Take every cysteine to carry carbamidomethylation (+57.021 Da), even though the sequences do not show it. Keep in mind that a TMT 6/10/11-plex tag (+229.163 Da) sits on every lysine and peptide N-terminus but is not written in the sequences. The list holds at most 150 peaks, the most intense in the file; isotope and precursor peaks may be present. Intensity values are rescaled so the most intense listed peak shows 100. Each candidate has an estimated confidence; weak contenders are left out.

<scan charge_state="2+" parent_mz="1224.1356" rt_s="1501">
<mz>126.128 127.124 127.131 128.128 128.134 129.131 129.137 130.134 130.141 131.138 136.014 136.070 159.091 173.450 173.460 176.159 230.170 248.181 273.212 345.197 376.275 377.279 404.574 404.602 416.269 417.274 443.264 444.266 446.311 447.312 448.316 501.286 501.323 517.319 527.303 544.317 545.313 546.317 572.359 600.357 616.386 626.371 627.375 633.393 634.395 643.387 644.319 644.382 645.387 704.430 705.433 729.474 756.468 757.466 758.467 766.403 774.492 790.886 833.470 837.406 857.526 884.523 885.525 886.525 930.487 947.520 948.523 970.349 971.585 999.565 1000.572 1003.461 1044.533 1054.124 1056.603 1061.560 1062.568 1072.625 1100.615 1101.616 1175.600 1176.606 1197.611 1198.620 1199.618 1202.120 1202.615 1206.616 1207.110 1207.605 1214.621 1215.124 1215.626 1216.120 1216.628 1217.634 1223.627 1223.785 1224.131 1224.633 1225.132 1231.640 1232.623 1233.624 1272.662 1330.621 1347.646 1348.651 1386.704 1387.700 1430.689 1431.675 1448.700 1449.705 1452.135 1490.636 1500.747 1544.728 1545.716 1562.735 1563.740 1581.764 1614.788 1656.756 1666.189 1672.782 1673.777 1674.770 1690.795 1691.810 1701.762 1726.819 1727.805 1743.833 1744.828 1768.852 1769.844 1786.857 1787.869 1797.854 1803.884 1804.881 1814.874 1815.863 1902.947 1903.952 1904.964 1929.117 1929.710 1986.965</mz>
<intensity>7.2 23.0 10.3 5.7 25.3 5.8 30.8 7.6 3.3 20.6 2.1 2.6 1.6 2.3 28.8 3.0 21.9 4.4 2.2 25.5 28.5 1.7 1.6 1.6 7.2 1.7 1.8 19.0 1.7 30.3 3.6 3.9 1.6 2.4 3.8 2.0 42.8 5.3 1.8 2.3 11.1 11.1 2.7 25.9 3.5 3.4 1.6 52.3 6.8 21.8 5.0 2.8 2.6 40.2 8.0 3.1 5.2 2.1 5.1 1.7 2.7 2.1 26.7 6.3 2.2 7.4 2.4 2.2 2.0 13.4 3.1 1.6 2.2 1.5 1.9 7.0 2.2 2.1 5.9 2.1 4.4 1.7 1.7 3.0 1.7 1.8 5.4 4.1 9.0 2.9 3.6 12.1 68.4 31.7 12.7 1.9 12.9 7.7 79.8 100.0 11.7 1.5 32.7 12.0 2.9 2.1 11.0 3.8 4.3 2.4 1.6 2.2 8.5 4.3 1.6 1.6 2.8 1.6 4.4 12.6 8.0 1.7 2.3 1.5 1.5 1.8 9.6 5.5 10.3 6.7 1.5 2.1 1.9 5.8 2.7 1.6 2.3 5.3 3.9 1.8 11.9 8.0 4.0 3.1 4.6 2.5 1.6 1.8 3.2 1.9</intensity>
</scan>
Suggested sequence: DVTVLQNTDGNNNEAWAK, probability 99%
Calculated mass: 2446.2494 Da
Mass error: +3.0 ppm
Explained intensity: 79%
Cleavages seen: 17 of 17
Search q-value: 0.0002
From protein: Lactotransferrin (LTF, P02788)
Protein positions: 566-583
Fragment matches: 376.28 y1 +K, 447.31 y2 +A, 633.39 y3 +W, 704.43 y4 +A, 833.47 y5 +E, 947.52 y6 +N, 1061.56 y7 +N, 1175.60 y8 +N, 1232.62 y9 +G, 1347.65 y10 +D, 1448.70 y11 +T, 1562.74 y12 +N, 1690.80 y13 +Q, 1803.88 y14 +L, 1902.95 y15 +V, 345.20 b1 +D, 444.27 b2 +V, 545.31 b3 +T, 644.38 b4 +V, 757.47 b5 +L, 885.53 b6 +Q, 999.57 b7 +N, 1100.62 b8 +T, 1272.66 b10 +DG, 1386.70 b11 +N, 1500.75 b12 +N, 1614.79 b13 +N, 1743.83 b14 +E, 1814.87 b15 +A, 930.49 y6-NH3, 1044.53 y7-NH3, 1214.62 y9-H2O, 1330.62 y10-NH3, 1430.69 y11-H2O, 1431.68 y11-NH3, 1544.73 y12-H2O, 1545.72 y12-NH3, 1672.78 y13-H2O, 1673.78 y13-NH3, 1786.86 y14-NH3, 1986.97 y16-NH3, 527.30 b3-H2O, 626.37 b4-H2O, 1198.62 b9-NH3, 1726.82 b14-NH3, 1797.85 b15-NH3, 416.27 a2, 517.32 a3, 616.39 a4, 729.47 a5, 857.53 a6, 1072.63 a8, 1215.12 prec-H2O 2+, 1224.13 prec 2+, 159.09 Imm-W, 230.17 whole tag, 126.13 reporter ion, 127.12 reporter ion, 127.13 reporter ion, 128.13 reporter ion, 128.13 reporter ion, 129.13 reporter ion, 129.14 reporter ion, 130.13 reporter ion, 130.14 reporter ion, 131.14 reporter ion, 377.28 y1 M+1, 417.27 a2 M+1, 448.32 y2 M+1, 546.32 b3 M+1, 627.38 b4-H2O M+1, 634.40 y3 M+1, 645.39 b4 M+1, 705.43 y4 M+1, 758.47 b5 M+1, 886.53 b6 M+1, 948.52 y6 M+1, 1000.57 b7 M+1, 1062.57 y7 M+1, 1101.62 b8 M+1, 1176.61 y8 M+1, 1199.62 b9-NH3 M+1, 1224.63 prec 2+ M+1, 1225.13 prec 2+ M+2, 1233.62 y9 M+1, 1348.65 y10 M+1, 1387.70 b11 M+1, 1449.71 y11 M+1, 1563.74 y12 M+1, 1674.77 y13-NH3 M+1, 1691.81 y13 M+1, 1744.83 b14 M+1, 1787.87 y14-NH3 M+1, 1804.88 y14 M+1, 1815.86 b15 M+1, 1903.95 y15 M+1, 1904.96 y15 M+2

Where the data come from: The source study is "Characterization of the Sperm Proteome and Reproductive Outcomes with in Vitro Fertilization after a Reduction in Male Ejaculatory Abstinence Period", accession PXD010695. This sample is of Homo sapiens origin. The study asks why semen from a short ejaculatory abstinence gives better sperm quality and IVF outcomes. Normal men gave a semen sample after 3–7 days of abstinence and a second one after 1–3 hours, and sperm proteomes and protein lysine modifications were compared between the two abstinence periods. Sample conditions: material: sperm from semen; clinical group: normal. Digest: trypsin. Data were collected with HCD fragmentation on Orbitrap Fusion.